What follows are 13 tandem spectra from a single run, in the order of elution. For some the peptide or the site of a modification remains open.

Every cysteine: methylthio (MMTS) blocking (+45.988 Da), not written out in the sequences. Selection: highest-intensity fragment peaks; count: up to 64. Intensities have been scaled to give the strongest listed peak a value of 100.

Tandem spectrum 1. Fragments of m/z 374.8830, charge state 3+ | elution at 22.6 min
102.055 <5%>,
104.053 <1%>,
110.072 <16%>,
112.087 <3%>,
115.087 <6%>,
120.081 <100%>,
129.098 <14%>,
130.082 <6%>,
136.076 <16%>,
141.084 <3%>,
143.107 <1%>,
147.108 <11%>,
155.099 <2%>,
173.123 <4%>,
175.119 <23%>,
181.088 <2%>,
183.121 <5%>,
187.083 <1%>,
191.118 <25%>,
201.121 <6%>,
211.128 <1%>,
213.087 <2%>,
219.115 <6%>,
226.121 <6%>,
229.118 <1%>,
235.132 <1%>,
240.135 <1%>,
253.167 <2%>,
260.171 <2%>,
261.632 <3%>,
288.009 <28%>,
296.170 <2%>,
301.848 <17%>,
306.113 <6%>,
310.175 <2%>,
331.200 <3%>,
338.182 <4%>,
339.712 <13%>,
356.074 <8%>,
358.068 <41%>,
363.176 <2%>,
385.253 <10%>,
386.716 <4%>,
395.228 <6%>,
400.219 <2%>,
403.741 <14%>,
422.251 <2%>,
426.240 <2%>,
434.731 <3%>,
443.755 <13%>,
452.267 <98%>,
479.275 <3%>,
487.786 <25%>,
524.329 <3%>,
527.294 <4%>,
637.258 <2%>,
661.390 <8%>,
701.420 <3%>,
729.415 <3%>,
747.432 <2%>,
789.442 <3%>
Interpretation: FAPQHRPLR picked at isotope +1 (99%)
Modified residues: none | Chemical formula: C51H80N18O11 | Backbone bonds with an ion: 6 of 8 | From protein: FERM domain containing kindlin 3 (FERMT3, A0A8V0X5F9) | Organism: Gallus gallus | Neutral mass: 1121.627 Da (M+1 peak)
Identified fragments: 120.081 imm(F), 452.267 y7(2+), 191.118 a2, 487.786 y8(2+), 175.119 y1, 301.848 y7(3+), 110.072 imm(H), 403.741 y6(2+), 339.712 y5(2+), 443.755 y7-NH3(2+), 385.253 y3, 661.390 y5-NH3, 219.115 b2, 395.228 y6-NH3(2+), 112.087 imm(R-NH3), 789.442 y6-NH3, 524.329 y4-NH3, 479.275 y8-NH3(2+), 729.415 int PQHRPL, 331.200 y5-NH3(2+), 363.176 int PQH

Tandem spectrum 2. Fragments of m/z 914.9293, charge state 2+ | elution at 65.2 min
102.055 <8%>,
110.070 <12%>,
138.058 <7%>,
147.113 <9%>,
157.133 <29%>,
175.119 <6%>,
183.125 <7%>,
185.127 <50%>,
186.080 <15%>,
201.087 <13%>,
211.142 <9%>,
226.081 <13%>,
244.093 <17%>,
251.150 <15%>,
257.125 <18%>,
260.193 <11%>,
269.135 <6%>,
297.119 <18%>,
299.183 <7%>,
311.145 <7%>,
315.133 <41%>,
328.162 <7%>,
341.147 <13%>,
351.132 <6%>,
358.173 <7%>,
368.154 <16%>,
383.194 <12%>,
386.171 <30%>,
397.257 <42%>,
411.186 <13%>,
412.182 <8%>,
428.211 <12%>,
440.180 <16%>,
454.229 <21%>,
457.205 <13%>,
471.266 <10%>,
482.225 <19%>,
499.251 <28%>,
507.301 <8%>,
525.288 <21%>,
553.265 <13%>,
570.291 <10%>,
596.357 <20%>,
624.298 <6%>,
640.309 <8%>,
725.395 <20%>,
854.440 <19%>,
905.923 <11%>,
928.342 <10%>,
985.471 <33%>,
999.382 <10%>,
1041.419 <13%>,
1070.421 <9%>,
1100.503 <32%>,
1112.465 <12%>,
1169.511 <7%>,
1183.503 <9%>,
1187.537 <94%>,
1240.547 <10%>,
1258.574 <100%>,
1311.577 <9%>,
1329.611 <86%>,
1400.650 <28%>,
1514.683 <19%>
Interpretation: LAENAAASDMEEAQHLK picked at isotope +1 (99%)
Modified residues: none | Chemical formula: C75H122N22O29S | Backbone bonds with an ion: 14 of 16 | From protein: Ribosome binding protein 1 (RRBP1, A0A8V0Z8S8) | Organism: Gallus gallus | Neutral mass: 1827.844 Da (M+1 peak)
Identified fragments: 1258.574 y11, 1187.537 y10, 1329.611 y12, 185.127 b2, 397.257 y3, 985.471 y8, 1100.503 y9, 157.133 a2, 1400.650 y13, 499.251 b5, 725.395 y6, 596.357 y5, 1514.683 y14, 854.440 y7, 482.225 b5-NH3, 257.125 int NAA, 244.093 int EN, 251.150 int HL, 201.087 int AE, 411.186 b4-NH3, 226.081 int EN-H2O, 553.265 b6-NH3, 428.211 b4, 110.070 imm(H), 260.193 y2, 905.923 parent-NH3(2+), 1240.547 y11-H2O, 570.291 b6, 147.113 y1, 1311.577 y12-H2O, 507.301 y4-H2O, 102.055 imm(E), 1169.511 y10-H2O, 328.162 int NAAA, 624.298 b7-NH3

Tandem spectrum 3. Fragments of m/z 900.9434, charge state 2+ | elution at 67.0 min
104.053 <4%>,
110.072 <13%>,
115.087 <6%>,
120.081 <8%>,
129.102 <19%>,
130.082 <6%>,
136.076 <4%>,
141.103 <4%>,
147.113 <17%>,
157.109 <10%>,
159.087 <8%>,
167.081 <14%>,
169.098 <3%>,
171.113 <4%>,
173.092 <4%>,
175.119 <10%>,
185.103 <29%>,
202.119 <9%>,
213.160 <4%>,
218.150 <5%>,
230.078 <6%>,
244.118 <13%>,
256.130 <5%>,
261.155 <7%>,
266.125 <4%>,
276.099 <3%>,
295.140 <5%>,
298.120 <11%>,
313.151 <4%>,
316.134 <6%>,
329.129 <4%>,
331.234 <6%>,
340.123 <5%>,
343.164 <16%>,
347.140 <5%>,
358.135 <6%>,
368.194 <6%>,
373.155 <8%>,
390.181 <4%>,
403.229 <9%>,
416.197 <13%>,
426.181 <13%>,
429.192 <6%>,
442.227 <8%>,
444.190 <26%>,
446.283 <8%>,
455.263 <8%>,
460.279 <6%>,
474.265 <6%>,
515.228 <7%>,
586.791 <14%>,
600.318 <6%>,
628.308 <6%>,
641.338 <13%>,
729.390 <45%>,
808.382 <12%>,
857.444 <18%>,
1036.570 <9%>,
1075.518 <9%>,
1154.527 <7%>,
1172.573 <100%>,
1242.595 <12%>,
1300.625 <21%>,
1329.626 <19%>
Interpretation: LAPSMGAPSMGAPSAANAAK picked at isotope +1 (99%)
Modified residues: none | Chemical formula: C75H126N22O25S2 | Backbone bonds with an ion: 10 of 19 | From protein: RING-type E3 ubiquitin transferase (TRIM25, A0A8V1AMT6) | Organism: Gallus gallus | Neutral mass: 1799.872 Da (M+1 peak)
Identified fragments: 1172.573 y13, 729.390 y8, 444.190 int PSMGA, 1300.625 y15, 129.102 y1-H2O, 857.444 y10, 147.113 y1, 586.791 y13(2+), 808.382 y18(2+), 298.120 int PSM-H2O, 403.229 y4, 1075.518 y12, 373.155 int PSMG, 474.265 y5, 600.318 a7, 628.308 b7, 316.134 int PSM, 256.130 int APS, 347.140 int SMGA, 218.150 y2, 104.053 imm(M), 313.151 int GAPS, 276.099 int SMG

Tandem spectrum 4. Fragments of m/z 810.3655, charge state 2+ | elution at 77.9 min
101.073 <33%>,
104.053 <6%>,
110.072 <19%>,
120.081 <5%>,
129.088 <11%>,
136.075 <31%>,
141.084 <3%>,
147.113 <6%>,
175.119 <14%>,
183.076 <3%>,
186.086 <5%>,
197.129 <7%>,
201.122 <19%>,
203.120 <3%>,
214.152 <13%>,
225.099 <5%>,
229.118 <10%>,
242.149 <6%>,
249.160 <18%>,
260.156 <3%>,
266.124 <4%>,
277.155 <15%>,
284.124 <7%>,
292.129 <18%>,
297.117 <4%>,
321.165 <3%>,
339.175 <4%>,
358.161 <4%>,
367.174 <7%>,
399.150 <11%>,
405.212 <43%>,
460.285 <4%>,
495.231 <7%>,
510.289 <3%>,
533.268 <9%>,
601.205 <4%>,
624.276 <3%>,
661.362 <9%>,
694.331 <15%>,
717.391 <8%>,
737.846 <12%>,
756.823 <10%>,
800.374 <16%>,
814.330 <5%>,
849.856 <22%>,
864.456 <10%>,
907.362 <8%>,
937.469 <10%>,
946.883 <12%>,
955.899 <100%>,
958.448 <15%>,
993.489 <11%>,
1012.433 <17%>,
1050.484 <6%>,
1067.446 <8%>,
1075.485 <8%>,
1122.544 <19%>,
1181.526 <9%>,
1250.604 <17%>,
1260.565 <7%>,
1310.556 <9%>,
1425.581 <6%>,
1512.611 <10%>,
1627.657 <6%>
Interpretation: DLEGQAESDYYTVK picked at isotope +2 (35%)
Neutral mass: 1618.716 Da (M+2 peak)
Identified fragments: 136.075 imm(Y), 201.122 a2, 800.374 parent-H2O(2+), 229.118 b2, 1075.485 y9, 1260.565 y11, 147.113 y1, 358.161 b3, 510.289 y4

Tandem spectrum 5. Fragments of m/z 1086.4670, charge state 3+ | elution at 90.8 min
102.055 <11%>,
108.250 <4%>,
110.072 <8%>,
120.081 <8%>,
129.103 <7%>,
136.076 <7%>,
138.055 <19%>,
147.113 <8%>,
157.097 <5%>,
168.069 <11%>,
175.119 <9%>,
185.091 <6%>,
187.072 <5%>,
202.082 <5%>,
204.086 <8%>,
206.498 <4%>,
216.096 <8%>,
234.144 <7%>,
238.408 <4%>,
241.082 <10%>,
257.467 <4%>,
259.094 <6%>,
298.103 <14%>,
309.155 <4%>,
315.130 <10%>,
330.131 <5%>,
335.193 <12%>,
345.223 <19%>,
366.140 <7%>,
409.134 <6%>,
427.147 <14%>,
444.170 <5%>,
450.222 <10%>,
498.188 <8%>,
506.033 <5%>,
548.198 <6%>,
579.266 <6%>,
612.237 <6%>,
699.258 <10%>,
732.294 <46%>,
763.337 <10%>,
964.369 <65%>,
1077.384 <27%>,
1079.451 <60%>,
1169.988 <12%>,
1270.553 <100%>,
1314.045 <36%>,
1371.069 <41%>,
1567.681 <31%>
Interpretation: QGEEANSPSQDTEELDREAGEEFQEDTSK picked at isotope +2 (90%)
Modified residues: none | Chemical formula: C130H199N37O61 | Backbone bonds with an ion: 11 of 28 | From protein: Metadherin (MTDH, A0A8V0YA02) | Organism: Gallus gallus | Neutral mass: 3256.379 Da (M+2 peak)
Identified fragments: 1270.553 y22(2+), 1371.069 y24(2+), 1314.045 y23(2+), 298.103 b3-NH3, 427.147 b4-NH3, 335.193 y3, 1169.988 y20-NH3(2+), 102.055 imm(E), 450.222 y4, 763.337 y13(2+), 241.082 int EE-H2O, 315.130 b3, 699.258 b7-NH3, 147.113 y1, 216.096 int SQ, 498.188 b5-NH3, 120.081 imm(F), 234.144 y2, 129.103 y1-H2O, 579.266 y5, 612.237 b6-NH3, 259.094 int EE, 185.091 int SP, 444.170 b4, 187.072 int GE, 202.082 int NS, 330.131 int EEA, 157.097 int SP-CO

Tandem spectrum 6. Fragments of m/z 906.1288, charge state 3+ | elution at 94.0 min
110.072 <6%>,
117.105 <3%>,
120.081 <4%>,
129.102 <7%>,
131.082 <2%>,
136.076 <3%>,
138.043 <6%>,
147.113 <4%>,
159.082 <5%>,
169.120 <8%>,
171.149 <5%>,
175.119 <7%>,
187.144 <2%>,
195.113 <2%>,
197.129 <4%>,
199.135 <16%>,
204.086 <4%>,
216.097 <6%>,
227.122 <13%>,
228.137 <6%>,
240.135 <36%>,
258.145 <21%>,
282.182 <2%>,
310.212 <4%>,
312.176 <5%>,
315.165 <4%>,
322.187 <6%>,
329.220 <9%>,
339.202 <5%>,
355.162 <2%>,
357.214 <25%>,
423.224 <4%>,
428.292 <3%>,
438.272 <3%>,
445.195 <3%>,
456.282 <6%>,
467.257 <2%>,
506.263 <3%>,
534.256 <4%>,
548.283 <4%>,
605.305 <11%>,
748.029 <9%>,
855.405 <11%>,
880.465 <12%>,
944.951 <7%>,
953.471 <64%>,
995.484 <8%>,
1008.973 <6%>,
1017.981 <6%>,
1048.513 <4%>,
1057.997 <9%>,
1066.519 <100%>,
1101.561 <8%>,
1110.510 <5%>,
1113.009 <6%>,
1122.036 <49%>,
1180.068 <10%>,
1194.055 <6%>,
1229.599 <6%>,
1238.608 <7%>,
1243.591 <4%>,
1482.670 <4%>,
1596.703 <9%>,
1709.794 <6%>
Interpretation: GTVVVQPEPVLNEDKDDFKGPEFR picked at isotope +1 (99%)
Modified residues: none | Chemical formula: C121H187N31O40 | Backbone bonds with an ion: 17 of 23 | Neutral mass: 2715.365 Da (M+1 peak)
Identified fragments: 1066.519 y18(2+), 953.471 y16(2+), 1122.036 y19-NH3(2+), 240.135 b3-H2O, 357.214 b4, 258.145 b3, 880.465 y7, 605.305 y5, 855.405 y14(2+), 1180.068 y20(2+), 329.220 a4, 1596.703 y13, 1057.997 y18-NH3(2+), 995.484 y8, 1238.608 y10, 944.951 y16-NH3(2+), 175.119 y1, 1709.794 y14, 1017.981 y17(2+), 1008.973 y17-H2O(2+), 456.282 b5, 322.187 y2, 1229.599 y21(2+), 1110.510 y9, 339.202 b4-H2O, 197.129 int PV, 1482.670 y12, 423.224 int PEPV, 548.283 y4, 120.081 imm(F), 310.212 int PVL, 438.272 b5-H2O, 131.082 a2, 355.162 int QPE

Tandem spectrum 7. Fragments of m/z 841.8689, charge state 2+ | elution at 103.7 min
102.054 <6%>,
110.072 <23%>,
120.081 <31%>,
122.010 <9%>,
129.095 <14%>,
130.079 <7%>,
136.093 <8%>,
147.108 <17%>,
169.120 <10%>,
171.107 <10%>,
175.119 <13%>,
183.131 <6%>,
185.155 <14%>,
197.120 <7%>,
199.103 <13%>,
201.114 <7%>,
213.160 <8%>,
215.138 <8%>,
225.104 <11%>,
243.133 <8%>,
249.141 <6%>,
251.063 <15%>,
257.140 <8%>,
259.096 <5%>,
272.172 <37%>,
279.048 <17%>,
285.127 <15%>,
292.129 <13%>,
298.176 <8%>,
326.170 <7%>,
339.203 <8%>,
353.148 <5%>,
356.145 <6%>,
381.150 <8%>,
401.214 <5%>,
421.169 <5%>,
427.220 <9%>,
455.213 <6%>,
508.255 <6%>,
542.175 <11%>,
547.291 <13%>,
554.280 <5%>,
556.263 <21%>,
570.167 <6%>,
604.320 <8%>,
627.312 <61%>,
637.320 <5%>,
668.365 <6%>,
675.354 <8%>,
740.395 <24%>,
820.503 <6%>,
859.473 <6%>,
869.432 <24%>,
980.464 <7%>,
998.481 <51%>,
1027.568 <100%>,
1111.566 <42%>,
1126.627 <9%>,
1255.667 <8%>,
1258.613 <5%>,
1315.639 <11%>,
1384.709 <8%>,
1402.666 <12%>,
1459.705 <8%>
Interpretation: CESGFIEELPEEPR picked at isotope +2 (99%)
Modified residues: only the fixed ones | Chemical formula: C71H109N17O26S2 | Backbone bonds with an ion: 11 of 13 | Neutral mass: 1681.723 Da (M+2 peak)
Identified fragments: 627.312 y5, 998.481 y8, 1111.566 y9, 272.172 y2, 120.081 imm(F), 740.395 y6, 869.432 y7, 279.048 b2, 292.129 int SGF, 175.119 y1, 1402.666 y12, 542.175 a5, 1315.639 y11, 122.010 a1, 243.133 int IE, 215.138 int IE-CO, 980.464 y8-H2O, 356.145 int PEE, 570.167 b5, 102.054 imm(E), 1258.613 y10, 401.214 y3, 421.169 int ESGF

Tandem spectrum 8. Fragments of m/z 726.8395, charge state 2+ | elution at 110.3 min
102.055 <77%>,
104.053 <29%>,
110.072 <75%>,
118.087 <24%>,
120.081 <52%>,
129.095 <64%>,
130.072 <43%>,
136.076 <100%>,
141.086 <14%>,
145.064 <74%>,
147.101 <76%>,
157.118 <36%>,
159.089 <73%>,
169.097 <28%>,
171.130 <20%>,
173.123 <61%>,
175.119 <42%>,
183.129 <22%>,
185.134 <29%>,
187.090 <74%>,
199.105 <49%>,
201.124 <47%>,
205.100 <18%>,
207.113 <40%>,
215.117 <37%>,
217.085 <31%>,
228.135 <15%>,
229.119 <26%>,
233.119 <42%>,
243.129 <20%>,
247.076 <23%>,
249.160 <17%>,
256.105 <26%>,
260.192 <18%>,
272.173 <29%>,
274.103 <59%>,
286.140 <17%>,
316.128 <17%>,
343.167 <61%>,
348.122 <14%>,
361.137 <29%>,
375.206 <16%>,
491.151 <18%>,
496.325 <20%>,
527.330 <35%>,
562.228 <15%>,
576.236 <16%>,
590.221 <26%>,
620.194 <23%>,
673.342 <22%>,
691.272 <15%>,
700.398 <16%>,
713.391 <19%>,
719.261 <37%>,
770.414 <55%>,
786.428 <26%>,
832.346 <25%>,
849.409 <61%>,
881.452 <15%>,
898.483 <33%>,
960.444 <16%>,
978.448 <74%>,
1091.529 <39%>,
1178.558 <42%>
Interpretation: SGESLEGCFHVIK picked at isotope +1 (99%)
Modified residues: only the fixed ones | Chemical formula: C62H98N16O20S2 | Backbone bonds with an ion: 6 of 12 | From protein: Ubiquitin-like modifier-activating enzyme 6 (UBA6, A0A8V0XNP1) | Organism: Gallus gallus | Neutral mass: 1451.664 Da (M+1 peak)
Identified fragments: 102.055 imm(E), 110.072 imm(H), 978.448 y8, 145.064 b2, 849.409 y7, 274.103 b3, 120.081 imm(F), 1178.558 y10, 1091.529 y9, 361.137 b4, 496.325 y4, 491.151 int GCFH, 960.444 y8-H2O

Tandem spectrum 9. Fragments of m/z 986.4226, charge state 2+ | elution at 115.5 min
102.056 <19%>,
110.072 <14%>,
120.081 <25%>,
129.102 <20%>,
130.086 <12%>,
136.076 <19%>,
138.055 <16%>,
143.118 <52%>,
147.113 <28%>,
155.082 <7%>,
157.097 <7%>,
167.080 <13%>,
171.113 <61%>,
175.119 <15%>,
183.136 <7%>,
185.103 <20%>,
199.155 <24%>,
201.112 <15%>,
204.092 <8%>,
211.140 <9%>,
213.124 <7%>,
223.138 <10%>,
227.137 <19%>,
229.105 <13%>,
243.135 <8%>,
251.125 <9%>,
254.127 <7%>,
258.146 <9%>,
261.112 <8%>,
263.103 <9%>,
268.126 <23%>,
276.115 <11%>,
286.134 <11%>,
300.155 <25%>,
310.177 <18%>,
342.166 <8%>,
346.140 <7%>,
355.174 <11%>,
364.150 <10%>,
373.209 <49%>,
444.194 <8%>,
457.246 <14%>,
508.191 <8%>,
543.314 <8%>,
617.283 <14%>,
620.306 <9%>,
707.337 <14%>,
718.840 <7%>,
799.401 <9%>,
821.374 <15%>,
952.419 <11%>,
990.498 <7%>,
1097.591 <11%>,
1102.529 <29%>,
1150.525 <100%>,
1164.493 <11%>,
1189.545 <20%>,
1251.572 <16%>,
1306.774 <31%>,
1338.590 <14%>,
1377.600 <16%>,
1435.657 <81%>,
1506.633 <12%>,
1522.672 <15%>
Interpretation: GLECSPSTPTMNSYFYK picked at isotope +1 (99%)
Modified residues: only the fixed ones | Chemical formula: C86H127N19O28S3 | Backbone bonds with an ion: 14 of 16 | From protein: Protein VAC14 homolog (VAC14, Q5ZIW5) | Organism: Gallus gallus | Neutral mass: 1970.831 Da (M+1 peak)
Identified fragments: 1150.525 y9, 1435.657 y12, 171.113 b2, 143.118 a2, 147.113 y1, 120.081 imm(F), 300.155 b3, 129.102 y1-H2O, 136.076 imm(Y), 102.056 imm(E), 310.177 y2, 1251.572 y10, 821.374 y6, 1522.672 y13, 707.337 y5, 1338.590 y11, 617.283 y10-H2O(2+), 457.246 y3, 130.086 y1-NH3, 952.419 y7, 620.306 y4, 243.135 int LE, 444.194 int PTMN

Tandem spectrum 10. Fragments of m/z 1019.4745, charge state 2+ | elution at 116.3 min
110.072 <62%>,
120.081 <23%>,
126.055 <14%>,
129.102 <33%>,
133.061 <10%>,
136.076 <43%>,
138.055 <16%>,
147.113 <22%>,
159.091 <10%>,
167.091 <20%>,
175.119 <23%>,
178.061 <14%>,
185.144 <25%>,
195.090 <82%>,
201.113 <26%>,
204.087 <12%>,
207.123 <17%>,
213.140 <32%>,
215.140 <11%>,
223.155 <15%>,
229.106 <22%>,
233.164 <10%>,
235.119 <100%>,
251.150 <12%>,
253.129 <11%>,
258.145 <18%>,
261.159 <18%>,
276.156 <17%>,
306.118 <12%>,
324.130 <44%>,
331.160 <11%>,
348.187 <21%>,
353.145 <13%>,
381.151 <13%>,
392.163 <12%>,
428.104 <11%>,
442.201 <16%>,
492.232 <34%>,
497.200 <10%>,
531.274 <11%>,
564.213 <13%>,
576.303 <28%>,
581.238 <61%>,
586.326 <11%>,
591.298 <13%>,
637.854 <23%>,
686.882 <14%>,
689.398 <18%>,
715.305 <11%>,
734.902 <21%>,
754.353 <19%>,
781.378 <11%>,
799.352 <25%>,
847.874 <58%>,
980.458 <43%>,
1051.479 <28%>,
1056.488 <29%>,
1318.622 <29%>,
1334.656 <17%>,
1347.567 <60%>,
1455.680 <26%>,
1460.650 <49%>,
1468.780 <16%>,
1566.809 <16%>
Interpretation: VLEPHICFAPEYVSEEK picked at isotope +2 (90%)
Modified residues: only the fixed ones | Chemical formula: C92H138N20O28S2 | Backbone bonds with an ion: 11 of 16 | From protein: Ribosyldihydronicotinamide dehydrogenase [quinone] (NQO2, A0A8V0YD42) | Organism: Gallus gallus | Neutral mass: 2036.934 Da (M+2 peak)
Identified fragments: 110.072 imm(H), 1347.567 y11, 847.874 y14(2+), 1460.650 y12, 980.458 y8, 136.076 imm(Y), 492.232 y4, 129.102 y1-H2O, 1056.488 b9, 1051.479 y9, 576.303 b5, 799.352 y13(2+), 120.081 imm(F), 147.113 y1, 754.353 y6, 258.145 y2-H2O, 689.398 b6, 276.156 y2, 591.298 y5, 715.305 int PHICFA, 497.200 int PHIC

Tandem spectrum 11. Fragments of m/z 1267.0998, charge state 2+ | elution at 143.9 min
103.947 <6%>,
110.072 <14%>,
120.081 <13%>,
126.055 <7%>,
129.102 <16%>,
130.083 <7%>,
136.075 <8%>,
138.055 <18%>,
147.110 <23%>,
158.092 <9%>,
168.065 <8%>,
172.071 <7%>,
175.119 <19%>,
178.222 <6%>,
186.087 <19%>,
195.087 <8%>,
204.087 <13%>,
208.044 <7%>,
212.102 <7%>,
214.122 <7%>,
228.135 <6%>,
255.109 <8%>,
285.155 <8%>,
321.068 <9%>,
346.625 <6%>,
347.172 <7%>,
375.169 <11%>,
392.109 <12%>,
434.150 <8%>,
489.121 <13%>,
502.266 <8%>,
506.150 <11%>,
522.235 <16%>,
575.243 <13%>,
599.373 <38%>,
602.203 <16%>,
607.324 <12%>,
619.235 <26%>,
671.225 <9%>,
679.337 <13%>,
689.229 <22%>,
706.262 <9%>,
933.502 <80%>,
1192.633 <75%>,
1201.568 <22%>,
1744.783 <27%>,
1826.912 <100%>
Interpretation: NACGNLSPGGYFIGTTPNSFELVK picked at isotope +1 (90%)
Modified residues: only the fixed ones | Chemical formula: C112H170N28O35S2 | Backbone bonds with an ion: 7 of 23 | From protein: mRNA (guanine-N(7))-methyltransferase (RNMT, A0A8V0XB54) | Organism: Gallus gallus | Neutral mass: 2532.185 Da (M+1 peak)
Identified fragments: 1826.912 y17, 933.502 y8, 1192.633 y11, 619.235 b6, 689.229 b7-NH3, 186.087 b2, 129.102 y1-H2O, 522.235 int PGGYF, 602.203 b6-NH3, 575.243 int PNSFE, 120.081 imm(F), 489.121 b5-NH3, 392.109 b4, 375.169 int PGGY, 506.150 b5, 158.092 a2, 321.068 int CGN, 706.262 b7, 434.150 int CGNL, 136.075 imm(Y), 285.155 int GNL, 212.102 int PN, 172.071 int GN, 228.135 int NL

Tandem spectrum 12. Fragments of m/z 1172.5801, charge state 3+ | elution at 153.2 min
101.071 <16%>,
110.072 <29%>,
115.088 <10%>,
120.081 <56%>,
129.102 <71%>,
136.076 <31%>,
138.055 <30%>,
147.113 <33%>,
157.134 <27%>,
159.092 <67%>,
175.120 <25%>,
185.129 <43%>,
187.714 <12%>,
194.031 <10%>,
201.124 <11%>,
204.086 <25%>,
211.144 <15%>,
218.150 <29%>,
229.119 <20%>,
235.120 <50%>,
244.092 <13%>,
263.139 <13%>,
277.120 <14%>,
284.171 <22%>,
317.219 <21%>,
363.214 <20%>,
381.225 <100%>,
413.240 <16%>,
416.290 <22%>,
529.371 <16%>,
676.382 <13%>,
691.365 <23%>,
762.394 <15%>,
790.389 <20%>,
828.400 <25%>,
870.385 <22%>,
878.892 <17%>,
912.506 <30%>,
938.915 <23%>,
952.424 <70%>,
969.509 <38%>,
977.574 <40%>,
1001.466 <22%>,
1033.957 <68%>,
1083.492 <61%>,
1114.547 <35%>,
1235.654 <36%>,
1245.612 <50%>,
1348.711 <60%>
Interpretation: VKPHEHVIDQGDDGDNFYVIEEGLYDIVVAK picked at isotope +2 (90%)
Modified residues: none | Chemical formula: C158H237N39O52 | Backbone bonds with an ion: 11 of 30 | From protein: cAMP-dependent protein kinase type II regulatory subunit (PRKAR2A, A0A8V0Z8R3) | Organism: Gallus gallus | Neutral mass: 3514.718 Da (M+2 peak)
Identified fragments: 129.102 y1-H2O, 952.424 b17(2+), 1033.957 b18(2+), 1083.492 b19(2+), 1348.711 y12, 120.081 imm(F), 235.120 int PH, 977.574 y9, 1235.654 y11, 147.113 y1, 136.076 imm(Y), 110.072 imm(H), 218.150 y2, 870.385 b16-NH3(2+), 416.290 y4, 317.219 y3, 363.214 int KPH, 229.119 int ID, 878.892 b16(2+), 101.071 imm(Q), 529.371 y5, 211.144 b2-NH3, 263.139 int YV, 244.092 int DQ, 201.124 y2-NH3

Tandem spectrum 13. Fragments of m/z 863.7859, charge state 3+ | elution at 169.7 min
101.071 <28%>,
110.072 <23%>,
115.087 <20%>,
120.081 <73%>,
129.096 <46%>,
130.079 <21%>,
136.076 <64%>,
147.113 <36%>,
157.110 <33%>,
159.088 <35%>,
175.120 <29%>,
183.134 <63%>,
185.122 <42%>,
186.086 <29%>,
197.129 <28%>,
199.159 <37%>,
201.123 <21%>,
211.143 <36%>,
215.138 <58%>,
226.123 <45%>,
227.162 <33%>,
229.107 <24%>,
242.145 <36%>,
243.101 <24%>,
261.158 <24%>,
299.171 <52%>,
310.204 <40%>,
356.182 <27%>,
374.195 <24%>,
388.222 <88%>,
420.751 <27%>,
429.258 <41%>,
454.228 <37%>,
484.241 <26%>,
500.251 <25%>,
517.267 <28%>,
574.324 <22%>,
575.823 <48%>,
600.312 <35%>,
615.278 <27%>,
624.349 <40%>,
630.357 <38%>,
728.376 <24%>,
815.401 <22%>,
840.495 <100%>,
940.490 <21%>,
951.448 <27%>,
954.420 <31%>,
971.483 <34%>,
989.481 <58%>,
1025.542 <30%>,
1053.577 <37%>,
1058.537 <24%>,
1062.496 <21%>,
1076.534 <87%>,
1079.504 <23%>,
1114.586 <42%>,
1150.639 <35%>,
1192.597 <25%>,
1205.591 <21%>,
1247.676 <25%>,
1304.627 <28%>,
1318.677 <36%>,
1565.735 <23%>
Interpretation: LTLTPIYGSPQLDLSCPLLQQNK picked at isotope +1 (85%)
Modified residues: only the fixed ones | Chemical formula: C115H190N28O35S2 | Backbone bonds with an ion: 9 of 22 | From protein: Nucleoporin 210 (NUP210, A0A8V1A6M1) | Organism: Gallus gallus | Neutral mass: 2588.336 Da (M+1 peak)
Identified fragments: 840.495 y7, 1076.534 y9, 136.076 imm(Y), 989.481 y8, 215.138 b2, 630.357 y5, 454.228 int PQLD, 147.113 y1, 197.129 b2-H2O, 517.267 y4, 1304.627 y11, 101.071 imm(Q), 420.751 y7(2+), 500.251 y4-NH3, 261.158 y2

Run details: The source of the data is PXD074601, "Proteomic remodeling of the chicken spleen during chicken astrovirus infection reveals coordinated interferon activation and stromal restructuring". Species of origin: Gallus gallus. Recorded for this sample: strain: specific-pathogen-free White Leghorn; material: spleen; time: 4 days post-infection. The protease used was trypsin. The instrument used was Q Exactive.